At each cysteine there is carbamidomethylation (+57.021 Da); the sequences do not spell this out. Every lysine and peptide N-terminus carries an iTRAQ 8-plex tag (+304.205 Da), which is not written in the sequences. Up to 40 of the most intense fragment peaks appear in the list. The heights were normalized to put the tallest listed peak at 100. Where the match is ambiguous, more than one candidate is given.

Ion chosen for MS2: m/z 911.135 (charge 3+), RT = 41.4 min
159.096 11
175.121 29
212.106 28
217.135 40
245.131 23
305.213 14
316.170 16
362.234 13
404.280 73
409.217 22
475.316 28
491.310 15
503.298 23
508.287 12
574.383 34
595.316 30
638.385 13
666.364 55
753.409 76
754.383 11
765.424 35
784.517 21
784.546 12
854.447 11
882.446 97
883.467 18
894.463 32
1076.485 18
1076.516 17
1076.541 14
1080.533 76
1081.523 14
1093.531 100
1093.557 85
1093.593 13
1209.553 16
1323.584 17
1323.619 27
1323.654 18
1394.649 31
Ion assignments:
- 175.121: y1
- 305.213: cleaved tag
- 362.234: b1
- 475.316: b2
- 503.298: y5
- 574.383: b3
- 784.517: b5
- 1076.516: y10
Best candidate: GLVPLPGSNNESWCQGLDGLASR
Probability: 90%
PTMs: only the fixed ones; Theoretical neutral mass: 2730.3702 Da; Matched intensity: 15%; Cleavages seen: 7 of 22; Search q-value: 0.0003; Order not fixed by the main ion series: P4-L5, P6-W13, C14-D18, G19-S22

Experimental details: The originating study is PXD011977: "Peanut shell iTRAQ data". The sample comes from Arachis hypogaea. Sample conditions: run type: fraction series; material: shell; extract: high-pH reversed-phase peptide fraction; itraq channels: mixed treatment conditions. The proteins underwent trypsin digestion. Which instrument? TripleTOF 5600.